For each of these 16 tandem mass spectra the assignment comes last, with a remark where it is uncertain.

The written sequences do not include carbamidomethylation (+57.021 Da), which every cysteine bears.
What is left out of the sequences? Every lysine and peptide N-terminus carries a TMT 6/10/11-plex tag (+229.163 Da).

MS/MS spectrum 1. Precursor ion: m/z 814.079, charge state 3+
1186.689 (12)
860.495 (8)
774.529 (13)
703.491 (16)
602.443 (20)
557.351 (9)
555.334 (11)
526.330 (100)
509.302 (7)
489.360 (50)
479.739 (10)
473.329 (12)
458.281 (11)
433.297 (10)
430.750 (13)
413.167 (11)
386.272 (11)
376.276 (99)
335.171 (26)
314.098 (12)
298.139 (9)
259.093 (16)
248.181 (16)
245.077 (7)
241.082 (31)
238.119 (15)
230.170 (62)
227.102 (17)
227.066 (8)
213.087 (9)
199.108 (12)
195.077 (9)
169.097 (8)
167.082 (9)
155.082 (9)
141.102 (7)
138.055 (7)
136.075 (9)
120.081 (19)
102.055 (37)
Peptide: RAS[+79.9663]PPGT[+79.9663]PTPEADATLLK, highly likely
Fragment assignments: 102.06 -> E immonium, 155.08 -> PG internal, 199.11 -> PT internal, 227.10 -> PE internal, 230.17 -> cleaved tag, 298.14 -> PEA internal, 376.28 -> y1, 386.27 -> b1, 413.17 -> PEAD internal, 479.74 -> b7-H3PO4(2+), 489.36 -> y2, 526.33 -> b3-H3PO4, 602.44 -> y3, 703.49 -> y4, 774.53 -> y5, 1186.69 -> y9

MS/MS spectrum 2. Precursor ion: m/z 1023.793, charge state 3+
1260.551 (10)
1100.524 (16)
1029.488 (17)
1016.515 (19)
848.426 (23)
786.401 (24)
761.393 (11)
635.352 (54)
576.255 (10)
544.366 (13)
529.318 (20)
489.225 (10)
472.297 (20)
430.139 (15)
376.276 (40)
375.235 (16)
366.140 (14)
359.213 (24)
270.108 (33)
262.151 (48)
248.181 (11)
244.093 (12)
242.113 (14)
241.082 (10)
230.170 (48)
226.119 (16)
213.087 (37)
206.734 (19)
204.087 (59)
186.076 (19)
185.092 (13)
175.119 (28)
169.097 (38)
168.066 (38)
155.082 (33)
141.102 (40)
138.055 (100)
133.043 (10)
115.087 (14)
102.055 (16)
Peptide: not identified

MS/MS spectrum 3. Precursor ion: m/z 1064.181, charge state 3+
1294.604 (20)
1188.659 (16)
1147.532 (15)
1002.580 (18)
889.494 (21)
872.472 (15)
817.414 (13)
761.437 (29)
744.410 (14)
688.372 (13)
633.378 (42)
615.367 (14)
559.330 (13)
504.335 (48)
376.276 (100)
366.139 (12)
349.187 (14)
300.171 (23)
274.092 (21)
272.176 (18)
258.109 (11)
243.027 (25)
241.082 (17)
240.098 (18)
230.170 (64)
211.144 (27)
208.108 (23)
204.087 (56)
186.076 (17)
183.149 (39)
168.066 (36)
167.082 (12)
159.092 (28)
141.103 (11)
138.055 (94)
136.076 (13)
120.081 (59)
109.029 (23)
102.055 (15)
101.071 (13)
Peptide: TVEEEESNFSS[+79.9663]PLMLWLQQEQK, highly likely; alternatively TVEEEESNFS[+79.9663]SPLMLWLQQEQK, less likely
Same sequence; the site is what is uncertain.
Fragment assignments for the first candidate: 101.07 -> Q immonium, 102.06 -> E immonium, 120.08 -> F immonium, 159.09 -> W immonium, 183.15 -> PL-CO internal, 211.14 -> PL internal, 230.17 -> cleaved tag, 240.10 -> QE-H2O internal, 258.11 -> QE internal, 272.18 -> LW-CO internal, 300.17 -> LW internal, 376.28 -> y1, 504.34 -> y2, 559.33 -> b3, 615.37 -> y3-H2O, 633.38 -> y3, 688.37 -> b4, 744.41 -> y4-NH3, 761.44 -> y4, 817.41 -> b5, 872.47 -> y5-NH3, 889.49 -> y5, 1002.58 -> y6, 1147.53 -> b8, 1188.66 -> y7, 1294.60 -> b9

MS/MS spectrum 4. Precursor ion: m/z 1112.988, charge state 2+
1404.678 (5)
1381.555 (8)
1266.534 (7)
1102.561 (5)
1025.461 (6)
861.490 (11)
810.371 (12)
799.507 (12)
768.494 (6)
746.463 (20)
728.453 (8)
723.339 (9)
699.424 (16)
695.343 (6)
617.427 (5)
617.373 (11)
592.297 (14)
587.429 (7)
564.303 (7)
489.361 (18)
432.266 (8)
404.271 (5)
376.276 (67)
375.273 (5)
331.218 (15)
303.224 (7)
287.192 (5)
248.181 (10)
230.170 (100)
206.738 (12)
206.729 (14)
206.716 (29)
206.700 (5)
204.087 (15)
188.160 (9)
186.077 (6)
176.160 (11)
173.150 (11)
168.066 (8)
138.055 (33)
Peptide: TTCMSSQGS[+79.9663]DDEQIK, highly likely
Fragment assignments: 230.17 -> cleaved tag, 303.22 -> a1, 331.22 -> b1, 376.28 -> y1, 404.27 -> a2, 432.27 -> b2, 489.36 -> y2, 564.30 -> a3, 592.30 -> b3, 695.34 -> a4, 723.34 -> b4, 728.45 -> y4-H2O, 746.46 -> y4, 810.37 -> b5, 861.49 -> y5, 1025.46 -> b7, 1102.56 -> y8-H3PO4, 1266.53 -> b10-H3PO4, 1381.56 -> b11-H3PO4, 1404.68 -> y11-H3PO4

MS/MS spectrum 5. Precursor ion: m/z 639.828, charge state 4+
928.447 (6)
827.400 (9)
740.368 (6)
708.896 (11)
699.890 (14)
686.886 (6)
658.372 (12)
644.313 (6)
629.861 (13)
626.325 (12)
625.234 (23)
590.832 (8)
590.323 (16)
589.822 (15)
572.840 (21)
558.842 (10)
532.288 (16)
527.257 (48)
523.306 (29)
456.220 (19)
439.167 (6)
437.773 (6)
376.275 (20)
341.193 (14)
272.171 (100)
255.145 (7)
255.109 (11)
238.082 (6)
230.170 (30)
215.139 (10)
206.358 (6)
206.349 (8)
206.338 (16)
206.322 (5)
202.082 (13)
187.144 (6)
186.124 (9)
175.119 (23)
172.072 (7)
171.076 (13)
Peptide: KGTENGVNGTLTSNVADS[+79.9663]PR with an M+1 precursor, almost certain
Fragment assignments: 172.07 -> NG internal, 175.12 -> y1, 187.14 -> TL-CO internal, 202.08 -> SN internal, 215.14 -> TL internal, 230.17 -> cleaved tag, 255.15 -> y2-NH3, 272.17 -> y2, 341.19 -> y3-H3PO4, 437.77 -> b4(2+), 439.17 -> y3, 456.22 -> y4-H3PO4, 523.31 -> b6(2+), 527.26 -> y5-H3PO4, 572.84 -> b7(2+), 625.23 -> y5, 626.33 -> y6-H3PO4, 629.86 -> b8(2+), 658.37 -> b9(2+), 699.89 -> b10-H2O(2+), 708.90 -> b10(2+), 740.37 -> y7-H3PO4, 827.40 -> y8-H3PO4, 928.45 -> y9-H3PO4

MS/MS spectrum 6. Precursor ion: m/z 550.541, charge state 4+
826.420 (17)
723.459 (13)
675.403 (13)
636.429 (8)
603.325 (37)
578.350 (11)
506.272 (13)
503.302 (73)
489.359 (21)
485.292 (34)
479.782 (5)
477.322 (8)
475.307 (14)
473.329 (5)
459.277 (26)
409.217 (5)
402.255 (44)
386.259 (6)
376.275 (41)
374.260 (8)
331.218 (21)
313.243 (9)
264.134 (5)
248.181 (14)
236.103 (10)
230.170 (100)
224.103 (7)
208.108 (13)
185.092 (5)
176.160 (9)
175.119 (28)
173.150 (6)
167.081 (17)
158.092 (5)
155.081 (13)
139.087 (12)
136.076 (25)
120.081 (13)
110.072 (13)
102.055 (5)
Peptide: no confident match

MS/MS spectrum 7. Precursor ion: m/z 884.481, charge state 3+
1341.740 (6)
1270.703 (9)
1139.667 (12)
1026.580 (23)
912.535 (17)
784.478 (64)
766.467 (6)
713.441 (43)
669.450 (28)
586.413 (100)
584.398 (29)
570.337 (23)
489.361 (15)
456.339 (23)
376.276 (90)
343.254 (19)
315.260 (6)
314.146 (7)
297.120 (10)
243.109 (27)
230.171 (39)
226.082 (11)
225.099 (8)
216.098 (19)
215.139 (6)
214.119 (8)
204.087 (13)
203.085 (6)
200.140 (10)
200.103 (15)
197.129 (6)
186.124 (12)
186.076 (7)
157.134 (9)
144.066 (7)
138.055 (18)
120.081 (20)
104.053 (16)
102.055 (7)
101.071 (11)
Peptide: none found

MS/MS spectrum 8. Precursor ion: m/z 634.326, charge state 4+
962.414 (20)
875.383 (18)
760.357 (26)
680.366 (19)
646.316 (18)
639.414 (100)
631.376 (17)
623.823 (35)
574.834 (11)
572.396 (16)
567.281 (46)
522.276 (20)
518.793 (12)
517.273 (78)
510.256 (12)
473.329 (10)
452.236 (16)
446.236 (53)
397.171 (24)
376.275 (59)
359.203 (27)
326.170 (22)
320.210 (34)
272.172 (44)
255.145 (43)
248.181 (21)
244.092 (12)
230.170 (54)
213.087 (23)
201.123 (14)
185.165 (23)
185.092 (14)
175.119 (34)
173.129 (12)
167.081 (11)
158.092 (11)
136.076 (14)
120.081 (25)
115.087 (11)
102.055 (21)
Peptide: not identified

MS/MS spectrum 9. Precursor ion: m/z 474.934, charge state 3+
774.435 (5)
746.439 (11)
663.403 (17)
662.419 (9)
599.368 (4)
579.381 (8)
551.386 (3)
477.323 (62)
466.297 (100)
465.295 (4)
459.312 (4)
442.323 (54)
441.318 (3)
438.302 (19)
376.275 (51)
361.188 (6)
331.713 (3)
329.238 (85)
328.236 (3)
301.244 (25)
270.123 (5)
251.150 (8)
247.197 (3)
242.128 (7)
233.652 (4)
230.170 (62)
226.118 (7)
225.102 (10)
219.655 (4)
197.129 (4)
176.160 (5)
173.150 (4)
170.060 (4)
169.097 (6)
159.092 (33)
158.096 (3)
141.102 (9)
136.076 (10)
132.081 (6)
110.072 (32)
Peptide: VHLT[+79.9663]WTK, almost certain
Fragment assignments: 110.07 -> H immonium, 159.09 -> W immonium, 230.17 -> cleaved tag, 233.65 -> b2(2+), 251.15 -> HL internal, 301.24 -> a1, 329.24 -> b1, 331.71 -> b4-H3PO4(2+), 376.28 -> y1, 438.30 -> a2, 459.31 -> y2-H2O, 466.30 -> b2, 477.32 -> y2, 551.39 -> a3, 579.38 -> b3, 662.42 -> b4-H3PO4, 663.40 -> y3, 746.44 -> y4-H3PO4

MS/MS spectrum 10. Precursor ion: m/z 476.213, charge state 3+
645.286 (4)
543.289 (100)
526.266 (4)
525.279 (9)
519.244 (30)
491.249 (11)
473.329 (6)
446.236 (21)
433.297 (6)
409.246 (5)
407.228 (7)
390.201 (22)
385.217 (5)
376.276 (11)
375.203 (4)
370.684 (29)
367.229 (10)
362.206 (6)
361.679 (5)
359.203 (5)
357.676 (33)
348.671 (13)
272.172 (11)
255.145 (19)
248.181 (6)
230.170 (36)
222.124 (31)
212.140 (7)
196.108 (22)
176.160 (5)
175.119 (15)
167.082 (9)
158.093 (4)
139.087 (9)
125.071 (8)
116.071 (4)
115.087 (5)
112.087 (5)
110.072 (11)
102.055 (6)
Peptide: CETS[+79.9663]PPSSPR, highly likely; alternatively CET[+79.9663]SPPSSPR, less likely
Same sequence; the site is what is uncertain.
Fragment assignments for the first candidate: 102.06 -> E immonium, 112.09 -> R-NH3 immonium, 158.09 -> y1-NH3, 175.12 -> y1, 230.17 -> cleaved tag, 255.15 -> y2-NH3, 272.17 -> y2, 359.20 -> y3, 362.21 -> a1, 390.20 -> b1, 446.24 -> y4, 491.25 -> a2, 519.24 -> b2, 525.28 -> y5-H2O, 526.27 -> y5-NH3, 543.29 -> y5

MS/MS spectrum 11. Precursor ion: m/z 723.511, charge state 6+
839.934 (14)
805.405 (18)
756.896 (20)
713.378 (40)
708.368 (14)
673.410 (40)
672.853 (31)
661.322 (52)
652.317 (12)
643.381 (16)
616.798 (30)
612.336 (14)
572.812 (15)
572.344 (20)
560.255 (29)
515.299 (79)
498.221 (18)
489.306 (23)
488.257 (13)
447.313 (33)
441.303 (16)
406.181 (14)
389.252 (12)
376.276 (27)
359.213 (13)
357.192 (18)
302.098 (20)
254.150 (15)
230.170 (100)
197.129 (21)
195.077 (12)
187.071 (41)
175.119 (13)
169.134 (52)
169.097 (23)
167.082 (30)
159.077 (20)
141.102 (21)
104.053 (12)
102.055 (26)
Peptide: not identified

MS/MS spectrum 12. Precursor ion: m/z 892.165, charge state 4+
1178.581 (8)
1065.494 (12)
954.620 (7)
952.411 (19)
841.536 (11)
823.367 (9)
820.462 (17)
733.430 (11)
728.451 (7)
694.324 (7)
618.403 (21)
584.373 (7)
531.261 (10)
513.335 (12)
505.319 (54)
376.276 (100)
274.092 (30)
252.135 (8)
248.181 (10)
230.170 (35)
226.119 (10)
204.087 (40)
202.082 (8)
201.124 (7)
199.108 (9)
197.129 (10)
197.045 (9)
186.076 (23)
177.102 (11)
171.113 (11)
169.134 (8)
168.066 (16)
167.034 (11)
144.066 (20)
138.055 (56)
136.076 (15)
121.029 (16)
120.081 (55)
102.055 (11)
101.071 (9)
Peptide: no confident match

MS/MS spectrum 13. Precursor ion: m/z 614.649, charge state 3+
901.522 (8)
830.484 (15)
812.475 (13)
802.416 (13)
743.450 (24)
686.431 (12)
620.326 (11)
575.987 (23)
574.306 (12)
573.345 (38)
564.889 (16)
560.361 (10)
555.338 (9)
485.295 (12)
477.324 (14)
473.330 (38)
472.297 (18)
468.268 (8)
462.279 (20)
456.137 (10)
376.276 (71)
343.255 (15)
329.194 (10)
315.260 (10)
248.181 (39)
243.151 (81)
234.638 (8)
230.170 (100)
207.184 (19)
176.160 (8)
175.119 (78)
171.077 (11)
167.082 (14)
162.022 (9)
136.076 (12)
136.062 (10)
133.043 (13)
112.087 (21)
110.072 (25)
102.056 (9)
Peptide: LETLGSASTST[+79.9663]PGRR, more likely than not; alternatively LETLGSAS[+79.9663]TSTPGRR, less likely; alternatively LETLGSASTS[+79.9663]TPGRR, less likely; alternatively LETLGSAST[+79.9663]STPGRR, less likely
Same sequence; the site is what is uncertain.
Fragment assignments for the first candidate: 102.06 -> E immonium, 112.09 -> R-NH3 immonium, 175.12 -> y1, 230.17 -> cleaved tag, 234.64 -> y4-NH3(2+), 243.15 -> y4(2+), 315.26 -> a1, 343.26 -> b1, 468.27 -> y4-NH3, 472.30 -> b2, 485.30 -> y4, 555.34 -> b3-H2O, 573.35 -> b3, 686.43 -> b4, 743.45 -> b5, 812.48 -> b6-H2O, 830.48 -> b6, 901.52 -> b7

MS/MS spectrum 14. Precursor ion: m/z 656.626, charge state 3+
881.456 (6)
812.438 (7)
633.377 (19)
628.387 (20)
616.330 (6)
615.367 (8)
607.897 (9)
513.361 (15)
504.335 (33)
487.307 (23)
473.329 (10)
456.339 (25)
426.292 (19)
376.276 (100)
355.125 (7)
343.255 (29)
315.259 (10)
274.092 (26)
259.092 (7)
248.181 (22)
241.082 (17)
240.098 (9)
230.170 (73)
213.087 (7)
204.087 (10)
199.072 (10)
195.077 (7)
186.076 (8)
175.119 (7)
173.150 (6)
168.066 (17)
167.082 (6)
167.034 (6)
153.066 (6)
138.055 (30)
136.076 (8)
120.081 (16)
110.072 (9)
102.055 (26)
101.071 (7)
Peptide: LLGDS[+79.9663]DS[+79.9663]EEEQK, almost certain
Fragment assignments: 101.07 -> Q immonium, 102.06 -> E immonium, 230.17 -> cleaved tag, 241.08 -> EE-H2O internal, 259.09 -> EE internal, 315.26 -> a1, 343.26 -> b1, 376.28 -> y1, 456.34 -> b2, 487.31 -> y2-NH3, 504.34 -> y2, 513.36 -> b3, 615.37 -> y3-H2O, 628.39 -> b4, 633.38 -> y3, 812.44 -> b6-H3PO4

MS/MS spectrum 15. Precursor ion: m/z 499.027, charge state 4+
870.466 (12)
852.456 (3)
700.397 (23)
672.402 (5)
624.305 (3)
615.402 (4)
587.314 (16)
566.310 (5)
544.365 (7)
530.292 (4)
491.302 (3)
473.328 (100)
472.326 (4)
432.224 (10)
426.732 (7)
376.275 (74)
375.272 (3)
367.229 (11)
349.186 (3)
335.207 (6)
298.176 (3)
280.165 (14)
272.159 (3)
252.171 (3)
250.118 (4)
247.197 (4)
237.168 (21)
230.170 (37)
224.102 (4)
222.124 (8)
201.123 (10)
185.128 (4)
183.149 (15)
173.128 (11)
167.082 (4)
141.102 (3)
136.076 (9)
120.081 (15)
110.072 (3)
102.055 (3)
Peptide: HYGITS[+79.9663]PISLAAPK, more likely than not; alternatively HYGITSPIS[+79.9663]LAAPK, less likely; alternatively HYGIT[+79.9663]SPISLAAPK, less likely
Same sequence; the site is what is uncertain.
Fragment assignments for the first candidate: 110.07 -> H immonium, 136.08 -> Y immonium, 173.13 -> IS-CO internal, 185.13 -> LA internal, 201.12 -> IS internal, 230.17 -> cleaved tag, 237.17 -> y2(2+), 272.16 -> GIT internal, 280.17 -> PIS-H2O internal, 298.18 -> PIS internal, 367.23 -> b1, 376.28 -> y1, 473.33 -> y2, 530.29 -> b2, 544.37 -> y3, 587.31 -> b3, 615.40 -> y4, 624.31 -> b9-H2O(2+), 672.40 -> a4, 700.40 -> b4, 870.47 -> b6-H3PO4

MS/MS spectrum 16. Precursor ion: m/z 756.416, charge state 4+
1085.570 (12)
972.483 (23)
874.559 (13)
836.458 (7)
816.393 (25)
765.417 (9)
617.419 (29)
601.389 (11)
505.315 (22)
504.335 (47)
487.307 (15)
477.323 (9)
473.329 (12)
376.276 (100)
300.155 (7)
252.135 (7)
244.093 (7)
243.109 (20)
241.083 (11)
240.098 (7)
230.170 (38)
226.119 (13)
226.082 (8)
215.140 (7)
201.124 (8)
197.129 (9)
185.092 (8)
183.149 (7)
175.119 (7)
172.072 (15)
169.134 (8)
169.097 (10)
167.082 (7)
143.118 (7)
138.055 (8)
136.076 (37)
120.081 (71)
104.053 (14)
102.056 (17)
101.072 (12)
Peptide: unknown

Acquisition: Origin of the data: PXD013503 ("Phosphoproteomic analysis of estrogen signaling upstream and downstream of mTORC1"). The sample is from Homo sapiens. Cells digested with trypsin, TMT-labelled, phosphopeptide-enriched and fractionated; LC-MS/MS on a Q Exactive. Recorded on Q Exactive.